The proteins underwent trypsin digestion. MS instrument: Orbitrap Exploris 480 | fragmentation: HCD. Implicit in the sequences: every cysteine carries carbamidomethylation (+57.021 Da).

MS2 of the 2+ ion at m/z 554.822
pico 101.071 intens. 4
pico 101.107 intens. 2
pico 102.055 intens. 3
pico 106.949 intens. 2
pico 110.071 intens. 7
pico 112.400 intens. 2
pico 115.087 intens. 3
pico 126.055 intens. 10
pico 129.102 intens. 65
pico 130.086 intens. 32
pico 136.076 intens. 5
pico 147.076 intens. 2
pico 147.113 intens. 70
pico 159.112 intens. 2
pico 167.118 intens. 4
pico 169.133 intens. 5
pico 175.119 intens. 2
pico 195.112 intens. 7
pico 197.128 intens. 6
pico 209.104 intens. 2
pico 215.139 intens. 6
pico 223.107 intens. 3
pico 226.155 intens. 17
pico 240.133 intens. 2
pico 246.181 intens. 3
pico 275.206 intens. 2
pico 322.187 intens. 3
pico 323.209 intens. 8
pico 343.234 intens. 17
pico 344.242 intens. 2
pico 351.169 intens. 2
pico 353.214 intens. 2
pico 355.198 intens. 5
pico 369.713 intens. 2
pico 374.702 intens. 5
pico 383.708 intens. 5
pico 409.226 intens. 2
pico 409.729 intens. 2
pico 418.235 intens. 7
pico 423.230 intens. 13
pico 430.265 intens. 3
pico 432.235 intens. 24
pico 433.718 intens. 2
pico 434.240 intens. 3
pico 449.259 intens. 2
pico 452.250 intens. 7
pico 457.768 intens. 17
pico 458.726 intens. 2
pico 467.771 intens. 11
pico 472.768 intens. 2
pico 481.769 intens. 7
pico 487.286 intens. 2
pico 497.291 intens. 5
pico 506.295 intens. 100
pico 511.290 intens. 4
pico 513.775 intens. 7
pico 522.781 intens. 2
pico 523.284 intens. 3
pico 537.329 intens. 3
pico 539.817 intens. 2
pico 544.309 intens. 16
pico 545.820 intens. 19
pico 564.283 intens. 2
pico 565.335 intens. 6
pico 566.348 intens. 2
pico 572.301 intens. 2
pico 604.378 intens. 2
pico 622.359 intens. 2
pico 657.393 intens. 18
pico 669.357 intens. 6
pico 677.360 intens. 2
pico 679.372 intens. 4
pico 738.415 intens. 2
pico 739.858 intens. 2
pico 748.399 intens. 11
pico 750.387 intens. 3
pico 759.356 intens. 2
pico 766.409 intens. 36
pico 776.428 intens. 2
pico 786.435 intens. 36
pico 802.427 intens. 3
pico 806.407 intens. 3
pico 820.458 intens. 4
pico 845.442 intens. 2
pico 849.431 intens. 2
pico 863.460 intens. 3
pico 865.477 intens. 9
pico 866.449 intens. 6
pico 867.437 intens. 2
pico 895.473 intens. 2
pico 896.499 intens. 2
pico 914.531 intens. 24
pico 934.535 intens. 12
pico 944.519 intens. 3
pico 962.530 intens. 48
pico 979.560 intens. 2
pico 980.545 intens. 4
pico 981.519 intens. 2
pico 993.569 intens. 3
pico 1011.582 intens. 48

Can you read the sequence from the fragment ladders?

The precursor is at m/z 554.822, its charge is 2+, and its neutral mass is 1107.629 Da.

y ions, from the C-terminus, starting at water plus a proton (19.018):
y1 147.113: +128.095 = K
y2 246.181: +99.068 = V
y3 343.234: +97.053 = P
y4 430.265: +87.031 = S
y5 487.286: +57.021 = G
y6 544.309: +57.023 = G
y7 657.393: +113.084 = L/I
y8 786.435: +129.042 = E
y9 914.531: +128.096 = K
y10 1011.582: +97.051 = P
Final y -> MH+: 97.05 = P

b ladder as read from the N-terminus, with a proton (1.007) as the base:
b2 195.112: +194.105 = perhaps P + P
b3 323.209: +128.097 = K
b4 452.250: +129.041 = E
b5 565.335: +113.085 = L/I
b6 622.359: +57.024 = G
b7 679.372: +57.013 = G
b8 766.409: +87.037 = S
b9 863.460: +97.051 = P
b10 962.530: +99.070 = V
How far from the last b ion to MH+ minus water? 128.10 = K

The matched peptide reads PPKEIGGSPVK and has a calculated mass of 1107.629 Da. The steps do not tell L from I, so the letters chosen there are not shown by the ladders.

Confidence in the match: near certain
Peaks accounted for: 101.107 = Imm-K; 102.055 = Imm-E; 129.102 = y1-H2O; 130.086 = y1-NH3; 147.113 = y1; 167.118 = a2; 169.133 = int. PV-CO; 195.112 = b2; 197.128 = int. PV; 226.155 = int. PK; 246.181 = y2; 323.209 = b3; 343.234 = y3; 355.198 = int. PKE; 374.702 = b8-H2O++; 383.708 = b8++; 423.230 = b9-H2O++; 430.265 = y4; 432.235 = b9++; 434.240 = b4-H2O; 449.259 = y9-NH3++; 452.250 = b4; 457.768 = y9++; 472.768 = b10-H2O++; 481.769 = b10++; 487.286 = y5; 497.291 = y10-H2O++; 506.295 = y10++; 544.309 = y6; 545.820 = prec-H2O++; 565.335 = b5; 622.359 = b6; 657.393 = y7; 679.372 = b7; 738.415 = a8; 748.399 = b8-H2O; 766.409 = b8; 786.435 = y8; 863.460 = b9; 914.531 = y9; 934.535 = a10; 944.519 = b10-H2O; 962.530 = b10; 993.569 = y10-H2O; 1011.582 = y10